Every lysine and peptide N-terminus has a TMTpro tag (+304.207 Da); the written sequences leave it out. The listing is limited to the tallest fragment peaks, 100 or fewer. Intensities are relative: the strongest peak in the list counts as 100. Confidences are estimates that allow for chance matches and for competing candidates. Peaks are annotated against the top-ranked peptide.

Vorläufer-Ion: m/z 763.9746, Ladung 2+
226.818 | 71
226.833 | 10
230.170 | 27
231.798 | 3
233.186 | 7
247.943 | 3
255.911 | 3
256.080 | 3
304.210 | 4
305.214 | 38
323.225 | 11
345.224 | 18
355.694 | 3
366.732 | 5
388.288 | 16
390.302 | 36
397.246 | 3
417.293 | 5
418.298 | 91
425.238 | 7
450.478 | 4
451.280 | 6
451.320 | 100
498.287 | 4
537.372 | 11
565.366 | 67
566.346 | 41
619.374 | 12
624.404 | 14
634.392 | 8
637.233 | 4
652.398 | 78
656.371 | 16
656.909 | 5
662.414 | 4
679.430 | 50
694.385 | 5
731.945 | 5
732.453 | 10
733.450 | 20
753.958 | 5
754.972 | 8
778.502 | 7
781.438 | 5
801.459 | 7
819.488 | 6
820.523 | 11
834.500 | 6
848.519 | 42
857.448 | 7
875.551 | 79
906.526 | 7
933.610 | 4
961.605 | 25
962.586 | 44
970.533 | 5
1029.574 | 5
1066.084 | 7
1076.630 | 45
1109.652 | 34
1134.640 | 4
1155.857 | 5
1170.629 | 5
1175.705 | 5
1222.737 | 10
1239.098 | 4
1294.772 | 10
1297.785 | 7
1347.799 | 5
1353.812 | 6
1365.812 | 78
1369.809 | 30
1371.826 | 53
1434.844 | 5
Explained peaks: 451.320 [y1]; 566.346 [y2]; 679.430 [y3]; 778.502 [y4]; 875.551 [y5]; 962.586 [y6]; 1109.652 [y7]; 418.298 [b1]; 565.366 [b2]; 652.398 [b3]; 848.519 [b5]; 961.605 [b6]; 1076.630 [b7]; 634.392 [b3-H2O]; 390.302 [a1]; 537.372 [a2]; 624.404 [a3]; 820.523 [a5]; 933.610 [a6]; 754.972 [parent-H2O^2+]; 397.246 [internal-SPVI]; 425.238 [internal-PVID]; 305.214 [intact tag]
Top candidate: LFSPVIDK (confident, 99%)
Mods: only the fixed ones
Theoretical neutral mass: 1525.9365 Da
Intensity explained: 60%
Bond coverage: 7 of 7
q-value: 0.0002
Order taken from the database: none

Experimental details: The enzyme used for digestion was trypsin. MS used: Orbitrap Fusion Lumos.